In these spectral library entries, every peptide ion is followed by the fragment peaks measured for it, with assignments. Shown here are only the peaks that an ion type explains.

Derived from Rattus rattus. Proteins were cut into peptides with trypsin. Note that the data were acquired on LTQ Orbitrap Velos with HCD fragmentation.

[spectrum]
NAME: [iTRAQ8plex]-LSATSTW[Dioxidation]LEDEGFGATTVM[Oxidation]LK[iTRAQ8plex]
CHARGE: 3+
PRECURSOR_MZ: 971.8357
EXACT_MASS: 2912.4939
# Ion m/z,Int.,assignment
102.055,9,immonium E
177.102,11,internal GF-CO
187.072,13,internal EG
205.097,21,internal GF
217.083,10,internal ED-CO
227.066,13,internal ED-H2O
245.077,24,internal ED
262.119,12,internal GFG
302.096,12,internal DEG
305.211,26,intact tag
320.124,8,internal TW[Dioxidation]
390.299,12,a1
418.295,100,b1
451.315,76,y1
487.316,19,b2-H2O
505.326,38,b2
548.370,8,a3
558.353,18,b3-H2O
564.399,41,y2
576.363,42,b3
647.437,41,y3-CH4SO
659.402,18,b4-H2O
677.412,40,b4
711.435,19,y3
746.423,18,b5-H2O
746.512,14,y4-CH4SO
764.444,18,b5
810.497,8,y4
865.495,16,b6
1055.566,13,a7
1065.544,13,b7-H2O
1076.662,8,y8-CH4SO
1083.561,34,b7
1196.646,8,b8
Estimated probability: 90%

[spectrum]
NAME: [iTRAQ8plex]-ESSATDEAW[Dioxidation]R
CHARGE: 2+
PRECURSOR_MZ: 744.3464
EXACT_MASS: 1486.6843
# Ion m/z,Int.,assignment
102.055,9,immonium E
112.087,16,immonium R-NH3
158.092,23,y1-NH3
159.077,5,internal SA
175.119,61,y1
217.082,10,internal TD
245.077,14,internal DE
290.114,8,internal AW[Dioxidation]
346.126,8,internal TDE
376.162,100,y2-NH3
393.188,6,y2
406.257,9,a1
434.252,40,b1
447.199,7,y3-NH3
464.225,36,y3
493.288,7,a2
521.282,9,b2
575.257,10,y4-H2O
590.305,10,b3-H2O
593.268,71,y4
608.315,10,b3
679.352,8,b4
691.271,6,y5-NH3
708.295,8,y5
809.337,7,y6
880.374,5,y7
895.427,14,b6
967.417,8,y8
1054.441,15,y9
Estimated probability: 90%

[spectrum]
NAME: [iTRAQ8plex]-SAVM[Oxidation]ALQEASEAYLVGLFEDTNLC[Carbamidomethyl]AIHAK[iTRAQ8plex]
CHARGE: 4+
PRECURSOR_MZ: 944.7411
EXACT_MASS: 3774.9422
# Ion m/z,Int.,assignment
110.072,10,immonium H
136.076,37,immonium Y
270.110,18,internal EAS-H2O
288.119,28,internal EAS
305.212,13,intact tag
329.146,24,internal QEA
392.145,12,internal FED
392.246,12,b1
447.257,61,internal AYLV
451.315,62,y1
463.280,19,b2
502.284,12,y6^2+
522.351,62,y2
562.347,48,b3
659.410,82,y3
709.382,35,b4
772.495,17,y4
780.420,73,b5
843.531,21,y5
893.503,100,b6
1003.563,39,y6
1021.562,39,b7
1150.612,27,b8
1151.630,12,b8 isotope
1221.640,17,b9
Estimated probability: 99%

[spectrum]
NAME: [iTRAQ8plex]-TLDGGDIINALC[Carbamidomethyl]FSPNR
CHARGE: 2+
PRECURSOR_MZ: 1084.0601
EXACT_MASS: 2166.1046
# Ion m/z,Int.,assignment
112.087,18,immonium R-NH3
133.043,18,immonium C(cam)
158.093,42,y1-NH3
175.119,87,y1
230.077,20,internal DGG
272.136,53,y2-NH3
299.172,47,internal INA
305.208,21,intact tag
343.162,15,internal LDGG
345.105,52,internal DGGD
369.189,100,y3-NH3
386.215,59,y3
395.136,16,internal C[Carbamidomethyl]FS
406.257,84,b1
456.215,21,y4-NH3
473.247,40,y4
491.346,15,a2
519.340,27,b2
620.314,26,y5
634.368,69,b3
780.347,22,y6
845.429,20,b6-H2O
863.438,100,b6
893.429,15,y7
964.469,13,y8
976.522,29,b7
1078.509,15,y9
Estimated probability: 99%